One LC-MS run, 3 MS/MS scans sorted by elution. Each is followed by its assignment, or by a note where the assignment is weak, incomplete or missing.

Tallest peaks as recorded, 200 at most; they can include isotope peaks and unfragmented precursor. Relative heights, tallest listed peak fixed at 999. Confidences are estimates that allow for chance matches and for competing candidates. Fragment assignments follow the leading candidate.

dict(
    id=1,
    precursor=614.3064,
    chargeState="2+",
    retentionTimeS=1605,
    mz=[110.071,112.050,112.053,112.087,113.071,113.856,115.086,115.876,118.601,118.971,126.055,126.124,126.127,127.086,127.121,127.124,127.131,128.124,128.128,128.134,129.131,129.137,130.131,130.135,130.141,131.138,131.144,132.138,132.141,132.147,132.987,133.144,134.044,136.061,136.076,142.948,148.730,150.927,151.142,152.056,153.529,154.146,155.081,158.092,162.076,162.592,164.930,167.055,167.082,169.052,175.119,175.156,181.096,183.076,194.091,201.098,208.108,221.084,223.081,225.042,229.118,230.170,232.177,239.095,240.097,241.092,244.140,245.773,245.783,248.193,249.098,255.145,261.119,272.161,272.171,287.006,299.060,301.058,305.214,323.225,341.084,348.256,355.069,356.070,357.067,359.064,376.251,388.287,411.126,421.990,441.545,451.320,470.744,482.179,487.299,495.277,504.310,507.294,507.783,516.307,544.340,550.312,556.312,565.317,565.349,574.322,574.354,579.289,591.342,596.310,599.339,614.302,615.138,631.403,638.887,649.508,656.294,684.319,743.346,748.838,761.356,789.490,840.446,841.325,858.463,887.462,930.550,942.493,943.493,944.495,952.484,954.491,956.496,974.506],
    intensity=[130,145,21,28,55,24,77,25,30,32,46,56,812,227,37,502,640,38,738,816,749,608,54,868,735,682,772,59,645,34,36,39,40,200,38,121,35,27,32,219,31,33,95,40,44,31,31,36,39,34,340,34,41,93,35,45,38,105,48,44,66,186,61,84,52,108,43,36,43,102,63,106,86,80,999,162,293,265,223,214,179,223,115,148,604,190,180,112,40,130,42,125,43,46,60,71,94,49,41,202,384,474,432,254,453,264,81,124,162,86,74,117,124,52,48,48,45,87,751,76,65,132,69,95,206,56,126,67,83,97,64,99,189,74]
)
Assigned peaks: 175.119 y1+, 272.171 y2+, 376.251 b1+, 504.310 b2+, 591.342 b3+, 158.092 y1-NH3+, 255.145 y2-NH3+, 858.463 b6-H3PO4+, 348.256 a1+, 565.317 prec-H3PO4++, 614.302 prec++, 112.087 imm. R-NH3, 305.214 cleaved tag, 126.124 reporter ion, 126.127 reporter ion, 127.121 reporter ion, 127.124 reporter ion, 127.131 reporter ion, 128.124 reporter ion, 128.128 reporter ion, 128.134 reporter ion, 129.131 reporter ion, 129.137 reporter ion, 130.131 reporter ion, 130.135 reporter ion, 130.141 reporter ion, 131.138 reporter ion, 131.144 reporter ion, 132.138 reporter ion, 132.141 reporter ion, 132.147 reporter ion, 133.144 reporter ion
Proposed peptide: [+304.2071]-AQSPST[+79.9663]PR
ID confidence: 80%
Runners-up: [+304.2071]-AQSPS[+79.9663]TPR - 15%
Observed mass: 1226.598 Da

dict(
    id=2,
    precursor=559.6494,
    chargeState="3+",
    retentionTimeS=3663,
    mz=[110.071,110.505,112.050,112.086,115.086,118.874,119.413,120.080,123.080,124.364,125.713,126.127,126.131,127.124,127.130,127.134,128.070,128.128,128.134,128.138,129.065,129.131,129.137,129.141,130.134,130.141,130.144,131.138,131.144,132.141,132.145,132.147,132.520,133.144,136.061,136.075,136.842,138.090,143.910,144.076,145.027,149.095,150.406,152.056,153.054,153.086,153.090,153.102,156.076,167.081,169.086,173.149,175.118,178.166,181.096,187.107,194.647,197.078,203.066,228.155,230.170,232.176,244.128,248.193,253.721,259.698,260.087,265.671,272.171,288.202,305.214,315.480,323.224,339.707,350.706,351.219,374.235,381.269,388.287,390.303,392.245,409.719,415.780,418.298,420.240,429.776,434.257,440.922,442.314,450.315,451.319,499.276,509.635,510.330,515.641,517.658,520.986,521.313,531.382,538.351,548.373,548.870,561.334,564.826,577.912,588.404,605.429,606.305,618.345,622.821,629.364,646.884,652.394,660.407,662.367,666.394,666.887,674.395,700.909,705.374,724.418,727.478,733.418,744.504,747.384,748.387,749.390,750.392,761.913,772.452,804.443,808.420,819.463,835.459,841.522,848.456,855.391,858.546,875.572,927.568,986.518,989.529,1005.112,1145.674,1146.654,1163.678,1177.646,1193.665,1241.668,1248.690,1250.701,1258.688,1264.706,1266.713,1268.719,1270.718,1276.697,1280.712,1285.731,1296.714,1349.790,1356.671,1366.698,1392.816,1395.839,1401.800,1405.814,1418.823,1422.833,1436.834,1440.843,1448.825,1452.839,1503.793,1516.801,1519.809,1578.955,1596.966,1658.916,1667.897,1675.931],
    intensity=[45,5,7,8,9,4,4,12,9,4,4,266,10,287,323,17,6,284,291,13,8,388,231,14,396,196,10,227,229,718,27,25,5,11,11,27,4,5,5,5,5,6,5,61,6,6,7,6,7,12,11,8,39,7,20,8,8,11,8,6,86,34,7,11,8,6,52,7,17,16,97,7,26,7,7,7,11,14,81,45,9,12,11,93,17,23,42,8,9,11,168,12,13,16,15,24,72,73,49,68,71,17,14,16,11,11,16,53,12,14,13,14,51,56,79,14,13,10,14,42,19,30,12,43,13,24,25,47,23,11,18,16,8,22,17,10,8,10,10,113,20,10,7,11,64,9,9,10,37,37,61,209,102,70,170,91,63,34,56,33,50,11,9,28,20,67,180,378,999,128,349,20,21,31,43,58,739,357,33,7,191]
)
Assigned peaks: 451.319 y1+, 538.351 y2+, 652.394 y3+, 418.298 b1+, 531.382 b2+, 588.404 b3+, 744.504 b4+, 858.546 b5+, 429.776 b5++, 835.459 y5-H3PO4+, 727.478 b4-NH3+, 841.522 b5-NH3+, 927.568 b6-H3PO4+, 521.313 b7-H3PO4++, 564.826 b8-H3PO4++, 390.303 a1+, 112.086 imm. R-NH3, 305.214 cleaved tag, 126.127 reporter ion, 126.131 reporter ion, 127.124 reporter ion, 127.130 reporter ion, 127.134 reporter ion, 128.128 reporter ion, 128.134 reporter ion, 128.138 reporter ion, 129.131 reporter ion, 129.137 reporter ion, 129.141 reporter ion, 130.134 reporter ion, 130.141 reporter ion, 130.144 reporter ion, 131.138 reporter ion, 131.144 reporter ion, 132.141 reporter ion, 132.145 reporter ion, 132.147 reporter ion, 133.144 reporter ion
Proposed peptide: [+304.2071]-LLGRNS[+79.9663]NSK[+304.2071]
ID confidence: 90%
Calculated monoisotopic mass: 1675.9268 Da
Share of listed intensity explained: 42%
Observed mass: 1675.926 Da

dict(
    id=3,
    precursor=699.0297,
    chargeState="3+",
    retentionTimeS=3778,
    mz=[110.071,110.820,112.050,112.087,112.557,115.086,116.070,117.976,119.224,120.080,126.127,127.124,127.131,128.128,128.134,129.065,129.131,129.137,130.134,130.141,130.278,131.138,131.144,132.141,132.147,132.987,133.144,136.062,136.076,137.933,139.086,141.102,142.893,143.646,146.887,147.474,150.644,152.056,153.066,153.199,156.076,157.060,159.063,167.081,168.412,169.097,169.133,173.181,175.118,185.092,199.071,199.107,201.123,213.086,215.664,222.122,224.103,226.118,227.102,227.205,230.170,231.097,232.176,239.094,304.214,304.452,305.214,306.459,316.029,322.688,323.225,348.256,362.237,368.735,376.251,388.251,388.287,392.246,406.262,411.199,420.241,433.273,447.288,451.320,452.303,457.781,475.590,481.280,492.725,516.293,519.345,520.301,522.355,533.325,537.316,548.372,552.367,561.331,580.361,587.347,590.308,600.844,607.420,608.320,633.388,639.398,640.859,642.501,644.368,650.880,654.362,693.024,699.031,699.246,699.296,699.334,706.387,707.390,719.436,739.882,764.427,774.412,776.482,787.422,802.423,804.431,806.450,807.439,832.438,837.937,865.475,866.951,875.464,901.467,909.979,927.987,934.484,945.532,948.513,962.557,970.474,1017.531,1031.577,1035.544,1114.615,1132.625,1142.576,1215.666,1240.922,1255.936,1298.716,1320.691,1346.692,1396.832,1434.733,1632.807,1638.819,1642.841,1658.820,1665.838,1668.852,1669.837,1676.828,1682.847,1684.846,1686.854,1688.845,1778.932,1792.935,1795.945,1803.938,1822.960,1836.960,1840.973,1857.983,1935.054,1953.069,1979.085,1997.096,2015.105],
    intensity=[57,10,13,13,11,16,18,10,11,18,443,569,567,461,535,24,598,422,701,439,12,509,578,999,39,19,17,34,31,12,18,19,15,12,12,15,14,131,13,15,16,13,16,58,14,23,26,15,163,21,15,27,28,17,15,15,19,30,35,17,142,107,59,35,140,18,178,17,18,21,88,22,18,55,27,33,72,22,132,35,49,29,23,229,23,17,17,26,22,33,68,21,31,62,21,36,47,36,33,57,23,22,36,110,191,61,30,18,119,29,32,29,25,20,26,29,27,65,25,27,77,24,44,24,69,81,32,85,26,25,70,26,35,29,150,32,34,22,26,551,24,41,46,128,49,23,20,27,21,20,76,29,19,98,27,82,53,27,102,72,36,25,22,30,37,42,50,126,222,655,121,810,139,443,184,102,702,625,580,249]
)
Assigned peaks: 175.118 y1+, 607.420 y2+, 304.214 y2++, 368.735 y3++, 962.557 y5+, 406.262 b1+, 519.345 b2+, 633.388 b3+, 764.427 b4+, 865.475 b5+, 719.436 y3-NH3+, 945.532 y5-NH3+, 1031.577 y6-H3PO4+, 516.293 y6-H3PO4++, 1132.625 y7-H3PO4+, 739.882 y10-H3PO4++, 948.513 b6-H2O+, 1035.544 b7-H3PO4+, 693.024 prec-H2O+++, 699.031 prec+++, 112.087 imm. R-NH3, 305.214 cleaved tag, 126.127 reporter ion, 127.124 reporter ion, 127.131 reporter ion, 128.128 reporter ion, 128.134 reporter ion, 129.131 reporter ion, 129.137 reporter ion, 130.134 reporter ion, 130.141 reporter ion, 131.138 reporter ion, 131.144 reporter ion, 132.141 reporter ion, 132.147 reporter ion, 133.144 reporter ion
Proposed peptide: [+304.2071]-TLNMTTS[+79.9663]PEEK[+304.2071]R
ID confidence: 99%
Calculated monoisotopic mass: 2094.0678 Da
Share of listed intensity explained: 48%
Observed mass: 2094.067 Da

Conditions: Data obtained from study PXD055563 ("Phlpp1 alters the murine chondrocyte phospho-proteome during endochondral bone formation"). The sample under study is from Mus musculus. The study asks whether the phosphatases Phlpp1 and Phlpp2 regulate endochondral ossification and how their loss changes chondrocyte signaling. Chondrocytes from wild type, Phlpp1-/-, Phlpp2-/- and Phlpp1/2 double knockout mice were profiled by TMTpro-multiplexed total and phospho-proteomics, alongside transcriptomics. Recorded for this sample: material: chondrocytes; extract: phosphopeptide enriched (Fe-NTA); fraction: 12. The sample was digested using trypsin. Instrument | Orbitrap Fusion Lumos.